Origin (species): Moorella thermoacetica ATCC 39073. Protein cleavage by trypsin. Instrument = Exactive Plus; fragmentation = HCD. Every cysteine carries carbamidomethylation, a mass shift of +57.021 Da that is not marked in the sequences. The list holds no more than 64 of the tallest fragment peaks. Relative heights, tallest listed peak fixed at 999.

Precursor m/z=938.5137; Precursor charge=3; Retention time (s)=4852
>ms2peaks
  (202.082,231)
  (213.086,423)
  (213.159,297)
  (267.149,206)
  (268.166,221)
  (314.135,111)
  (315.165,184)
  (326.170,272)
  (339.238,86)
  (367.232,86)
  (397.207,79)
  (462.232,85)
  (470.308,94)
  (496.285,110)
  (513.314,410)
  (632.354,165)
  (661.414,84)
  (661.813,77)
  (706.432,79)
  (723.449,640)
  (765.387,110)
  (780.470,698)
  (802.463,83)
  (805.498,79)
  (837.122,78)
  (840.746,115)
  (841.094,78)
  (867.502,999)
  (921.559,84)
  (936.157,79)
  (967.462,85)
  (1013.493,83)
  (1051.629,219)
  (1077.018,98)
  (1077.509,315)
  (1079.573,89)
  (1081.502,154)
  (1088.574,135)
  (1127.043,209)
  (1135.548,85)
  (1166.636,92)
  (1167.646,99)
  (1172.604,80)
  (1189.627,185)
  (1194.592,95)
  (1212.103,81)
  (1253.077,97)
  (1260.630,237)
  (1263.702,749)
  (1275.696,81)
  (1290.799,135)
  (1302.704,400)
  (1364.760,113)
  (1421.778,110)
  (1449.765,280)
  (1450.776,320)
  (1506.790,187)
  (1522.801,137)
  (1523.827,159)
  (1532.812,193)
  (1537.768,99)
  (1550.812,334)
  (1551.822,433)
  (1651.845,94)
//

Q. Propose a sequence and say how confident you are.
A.
  SNLFIIREDTLFTPDLASGPLPGLAR	very strong, 99%

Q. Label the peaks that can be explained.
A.
202.082 b2
213.086 int. PD
268.166 int. GPL
314.135 int. TPD
315.165 b3
326.170 int. PDL
397.207 int. PDLA
462.232 b4
496.285 y5-NH3
513.314 y5
632.354 y13++
706.432 y7-NH3
723.449 y7
780.470 y8
867.502 y9
1051.629 y11
1088.574 b9
1166.636 y12
1167.646 y22-H2O++
1172.604 b10-NH3
1189.627 b10
1263.702 y13
1275.696 b24-H2O++
1302.704 b11
1364.760 y14
1421.778 a12
1449.765 b12
1450.776 b12 iso1
1532.812 b13-H2O
1550.812 b13
1551.822 b13 iso1

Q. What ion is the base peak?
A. The peak at m/z 867.502 is the ion y9, which here means the last 9 residues (SGPLPGLAR), charge 1+.

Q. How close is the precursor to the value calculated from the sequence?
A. The calculated m/z comes out at 938.5114, for an error of +2.5 ppm.

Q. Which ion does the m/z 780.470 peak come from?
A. m/z 780.470 is assigned as y8, that is, the last 8 residues (GPLPGLAR), charge 1+.

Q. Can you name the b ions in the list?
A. b2, b3, b4, b9, b10, b11, b12 and b13.